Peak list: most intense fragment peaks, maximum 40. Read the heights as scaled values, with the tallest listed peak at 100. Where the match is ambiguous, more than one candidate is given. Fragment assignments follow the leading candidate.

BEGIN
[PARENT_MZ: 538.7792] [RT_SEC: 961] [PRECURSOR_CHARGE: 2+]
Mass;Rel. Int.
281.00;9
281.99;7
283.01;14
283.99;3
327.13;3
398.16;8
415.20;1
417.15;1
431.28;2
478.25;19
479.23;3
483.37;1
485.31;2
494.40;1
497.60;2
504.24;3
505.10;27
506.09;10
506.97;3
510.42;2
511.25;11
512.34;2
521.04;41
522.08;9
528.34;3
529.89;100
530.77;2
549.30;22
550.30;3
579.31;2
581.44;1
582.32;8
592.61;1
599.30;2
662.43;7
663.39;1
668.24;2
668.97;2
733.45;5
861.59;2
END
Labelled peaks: 478.25: y4+, 549.30: y5+, 662.43: y6+, 733.45: y7+, 861.59: y8+, 431.28: y8++, 415.20: b4+, 528.34: b5+, 599.30: b6+, 327.13: b3-NH3+, 398.16: b4-NH3+, 510.42: b5-H2O+, 511.25: b5-NH3+, 582.32: b6-NH3+, 529.89: parent-H2O++, 479.23: y4+ isotope, 512.34: b5-NH3+ isotope, 550.30: y5+ isotope, 663.39: y6+ isotope
Proposed sequence: QSQALAGM[Oxidation]VR
Match probability: 0.99
Formula: C43H77N15O15S | Calculated monoisotopic mass: 1075.5444 Da | Precursor error: -0.5 ppm | Share of listed intensity explained: 59% | Bond coverage: 5 of 9 | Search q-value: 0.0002 | Neutral mass: 1075.544 Da | Order not shown by the fragments: Q1-S2, G7-R10

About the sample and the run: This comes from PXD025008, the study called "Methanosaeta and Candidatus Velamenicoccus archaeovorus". Proteolysis was carried out with trypsin. Acquired on LTQ Orbitrap Velos with CID. Fragment tolerance: 0.5 m/z.